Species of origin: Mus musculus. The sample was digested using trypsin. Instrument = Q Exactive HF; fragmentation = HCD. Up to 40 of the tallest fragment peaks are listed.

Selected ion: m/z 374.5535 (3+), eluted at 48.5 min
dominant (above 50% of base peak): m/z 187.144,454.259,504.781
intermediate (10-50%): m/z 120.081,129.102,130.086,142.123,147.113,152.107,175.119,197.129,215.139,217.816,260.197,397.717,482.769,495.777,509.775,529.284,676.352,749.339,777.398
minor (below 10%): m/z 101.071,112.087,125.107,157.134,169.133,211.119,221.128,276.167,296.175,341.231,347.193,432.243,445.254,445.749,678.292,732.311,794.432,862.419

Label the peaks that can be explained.
175.119 y1 +R, 276.167 y2 +T, 347.193 y5²⁺ +FNR, 794.432 y6 +T, 397.717 y6²⁺, 454.259 y7²⁺ +L, 504.781 y8²⁺ +T, 215.139 b2 +LT, 529.284 y4-NH3, 676.352 y5-NH3, 777.398 y6-NH3, 445.254 y7-H2O²⁺, 445.749 y7-NH3²⁺, 495.777 y8-H2O²⁺, 197.129 b2-H2O, 187.144 a2, 112.087 immonium R-NH3, 120.081 immonium F

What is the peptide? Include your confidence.
LTLTFNRTR (confidence 99%)

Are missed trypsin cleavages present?
1, C-terminal to R7.

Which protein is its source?
ATP synthase F(1) complex subunit gamma, mitochondrial (Atp5f1c, Q91VR2), residues 271 to 279.

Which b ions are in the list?
b2.